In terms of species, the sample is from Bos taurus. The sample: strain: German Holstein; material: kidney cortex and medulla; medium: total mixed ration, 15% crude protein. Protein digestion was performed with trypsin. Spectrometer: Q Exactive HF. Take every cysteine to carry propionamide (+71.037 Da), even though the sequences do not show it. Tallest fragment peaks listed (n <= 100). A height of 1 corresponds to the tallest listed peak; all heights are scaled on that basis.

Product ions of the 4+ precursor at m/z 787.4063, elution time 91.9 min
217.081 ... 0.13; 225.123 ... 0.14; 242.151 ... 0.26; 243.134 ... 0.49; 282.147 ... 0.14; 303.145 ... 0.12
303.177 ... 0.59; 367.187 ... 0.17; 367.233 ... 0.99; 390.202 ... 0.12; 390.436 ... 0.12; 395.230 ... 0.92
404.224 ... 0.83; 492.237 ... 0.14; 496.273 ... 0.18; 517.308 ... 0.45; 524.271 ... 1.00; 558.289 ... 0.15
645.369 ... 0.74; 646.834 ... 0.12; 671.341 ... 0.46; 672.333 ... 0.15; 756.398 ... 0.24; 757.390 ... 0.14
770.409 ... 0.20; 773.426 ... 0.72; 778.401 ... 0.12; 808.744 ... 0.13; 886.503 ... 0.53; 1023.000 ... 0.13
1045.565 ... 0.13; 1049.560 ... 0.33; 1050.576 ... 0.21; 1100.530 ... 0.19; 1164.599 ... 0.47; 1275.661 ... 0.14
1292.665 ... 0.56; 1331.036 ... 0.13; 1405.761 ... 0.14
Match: [-17.0265]-QGLLEFVDITAAGNISEIQDYLQQLTGAR [0.99]
Modified residues: cyclisation to pyroglutamate on the N-terminus | Chemical formula: C139H220N36O47 | Monoisotopic mass: 3145.5932 Da | Error: +0.9 ppm | Matched intensity: 83% | Protein match: Glutaredoxin-1 (GLRX, P10575) | Order not fixed by the main ion series: Q1-L3, D8-E17, G27-R29
Assignments: 524.271 b5, 367.233 a4, 395.230 b4, 404.224 y4, 645.369 y6, 773.426 y7, 303.177 y3, 1292.665 y11, 886.503 y8, 243.134 int. LE, 1164.599 y10, 671.341 b6, 517.308 y5, 1049.560 y9, 242.151 int. IQ, 756.398 y7-NH3, 770.409 b7, 496.273 a5, 282.147 b3, 1405.761 y12, 225.123 int. LE-H2O, 217.081 int. SE, 646.834 y11++, 390.202 int. LEF